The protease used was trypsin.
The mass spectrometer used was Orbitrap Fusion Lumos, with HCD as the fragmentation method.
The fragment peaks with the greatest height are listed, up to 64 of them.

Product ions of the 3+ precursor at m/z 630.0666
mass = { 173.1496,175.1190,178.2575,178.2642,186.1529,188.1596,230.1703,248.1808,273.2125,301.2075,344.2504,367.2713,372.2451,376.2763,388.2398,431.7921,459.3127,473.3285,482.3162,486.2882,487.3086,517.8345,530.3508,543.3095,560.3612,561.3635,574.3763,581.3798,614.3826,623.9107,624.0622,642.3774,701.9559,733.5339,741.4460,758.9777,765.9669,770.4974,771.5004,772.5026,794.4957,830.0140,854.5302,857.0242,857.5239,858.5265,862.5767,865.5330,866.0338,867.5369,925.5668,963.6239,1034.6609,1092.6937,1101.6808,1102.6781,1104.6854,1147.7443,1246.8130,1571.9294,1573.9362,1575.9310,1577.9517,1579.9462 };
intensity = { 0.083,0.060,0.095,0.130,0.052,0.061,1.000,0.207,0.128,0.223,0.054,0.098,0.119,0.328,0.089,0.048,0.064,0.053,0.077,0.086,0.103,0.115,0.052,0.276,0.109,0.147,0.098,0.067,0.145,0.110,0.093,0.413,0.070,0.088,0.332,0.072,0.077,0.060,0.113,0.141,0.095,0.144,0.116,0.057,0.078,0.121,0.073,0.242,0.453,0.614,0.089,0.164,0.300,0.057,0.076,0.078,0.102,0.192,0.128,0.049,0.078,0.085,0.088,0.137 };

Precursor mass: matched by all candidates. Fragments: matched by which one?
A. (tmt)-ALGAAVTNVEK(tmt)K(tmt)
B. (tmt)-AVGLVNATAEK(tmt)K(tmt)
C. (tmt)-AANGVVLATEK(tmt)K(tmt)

The answer is C.

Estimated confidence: confident, 99%
Annotation: tag ion = 230.1703 | b5 = 642.3774 | b6 = 741.4460 | y1 = 376.2763 | y5 = 1034.6609 | b4 = 543.3095 | b1 = 301.2075 | y6 = 1147.7443 | y4 = 963.6239 | a5 = 614.3826 | y7 = 1246.8130 | a1 = 273.2125 | b2 = 372.2451 | b7 = 854.5302 | y5^2 = 517.8345 | y7^2 = 623.9107 | int EK(tmt) = 487.3086 | y2^2 = 367.2713 | y6^2 = 574.3763 | y11^2 = 794.4957 | p-H2O^3 = 624.0622 | b8 = 925.5668 | y2 = 733.5339 | b3 = 486.2882 | y4^2 = 482.3162 | y3 = 862.5767 | y10^2 = 758.9777 | y9^2 = 701.9559 | int EK(tmt)-CO = 459.3127 | a2 = 344.2504 | y3^2 = 431.7921